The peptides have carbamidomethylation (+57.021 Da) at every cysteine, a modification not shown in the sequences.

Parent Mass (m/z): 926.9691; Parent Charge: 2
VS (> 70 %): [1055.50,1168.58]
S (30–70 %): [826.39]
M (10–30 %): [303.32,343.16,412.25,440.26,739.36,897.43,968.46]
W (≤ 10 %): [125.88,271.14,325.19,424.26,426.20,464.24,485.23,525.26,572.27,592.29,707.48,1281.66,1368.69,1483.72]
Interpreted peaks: {"y4": 464.24, "y5": 592.29, "y6": 739.36, "y7": 826.39, "y8": 897.43, "y9": 968.46, "y10": 1055.50, "y11": 1168.58, "y12": 1281.66, "y13": 1368.69, "y14": 1483.72, "b6": 485.23, "b7": 572.27, "internal VGAD": 343.16}
Leading candidate: AAVGADSIISAASFQDTTK, very high
PTMs: none | Share of listed intensity explained: 80% | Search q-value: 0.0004 | Precursor neutral mass: 1851.924 Da

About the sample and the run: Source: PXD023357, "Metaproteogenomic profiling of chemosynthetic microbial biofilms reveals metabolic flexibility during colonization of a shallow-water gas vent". Conditions of this sample: organism: microbial mat metagenome (Epsilon- and Gammaproteobacteria); material: filamentous microbial biofilm; setting: shallow-water marine gas vent, about 3 m depth; extract: total protein, Laemmli buffer and urea, in-gel trypsin digest; method: label-free nanoLC-MS/MS, C18, Q Exactive HF, data-dependent acquisition. The sample was digested using trypsin.